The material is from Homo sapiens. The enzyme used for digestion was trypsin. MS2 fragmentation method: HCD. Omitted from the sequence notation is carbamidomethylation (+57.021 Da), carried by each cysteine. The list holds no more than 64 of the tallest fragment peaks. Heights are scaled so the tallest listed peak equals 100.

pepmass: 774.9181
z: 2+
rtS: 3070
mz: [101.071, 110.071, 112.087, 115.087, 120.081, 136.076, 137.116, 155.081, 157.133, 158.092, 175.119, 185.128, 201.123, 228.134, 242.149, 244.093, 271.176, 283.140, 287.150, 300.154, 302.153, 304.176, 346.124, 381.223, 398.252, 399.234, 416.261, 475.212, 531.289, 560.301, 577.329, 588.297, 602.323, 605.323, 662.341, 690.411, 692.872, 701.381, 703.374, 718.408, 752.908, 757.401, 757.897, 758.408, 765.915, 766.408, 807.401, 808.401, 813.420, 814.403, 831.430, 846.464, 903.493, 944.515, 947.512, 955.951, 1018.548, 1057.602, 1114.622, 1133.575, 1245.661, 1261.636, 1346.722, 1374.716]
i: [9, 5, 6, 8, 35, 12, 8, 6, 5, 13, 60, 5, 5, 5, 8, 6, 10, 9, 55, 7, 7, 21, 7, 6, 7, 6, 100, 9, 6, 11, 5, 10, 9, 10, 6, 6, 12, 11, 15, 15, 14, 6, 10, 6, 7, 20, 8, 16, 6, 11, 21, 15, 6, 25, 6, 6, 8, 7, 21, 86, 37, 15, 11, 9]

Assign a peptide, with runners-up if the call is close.
FRMGLIQTADQLR
Certainty: almost certain

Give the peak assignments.
y1 = 175.119, y3 = 416.261, y4 = 531.289, y5 = 602.323, y6 = 703.374, y7 = 831.430, y8 = 944.515, y9 = 1057.602, y10 = 1114.622, y11 = 1245.661, y12^2 = 701.381, b2 = 304.176, b5 = 605.323, b6 = 718.408, b7 = 846.464, b8 = 947.512, b9 = 1018.548, b10 = 1133.575, b11 = 1261.636, b12 = 1374.716, y1-17 = 158.092, y2-17 = 271.176, y3-18 = 398.252, y3-17 = 399.234, y7-18 = 813.420, y7-17 = 814.403, y12-17^2 = 692.872, b2-17 = 287.150, b4-17 = 475.212, b5-17 = 588.297, a5 = 577.329, a6 = 690.411, a12 = 1346.722, prec-18^2 = 765.915, prec-17^2 = 766.408, IQ internal = 242.149, DQ internal = 244.093, MGL internal = 302.153, imm Q = 101.071, imm R-17 = 112.087, imm F = 120.081

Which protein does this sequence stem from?
Tyrosine-protein phosphatase non-receptor type 1 (PTPN1, P18031), residues 256 to 268.

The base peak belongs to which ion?
Ion: y3. m/z: 416.261. Corresponds to the last 3 residues (QLR), charge 1+.

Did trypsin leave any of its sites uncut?
1, after R2.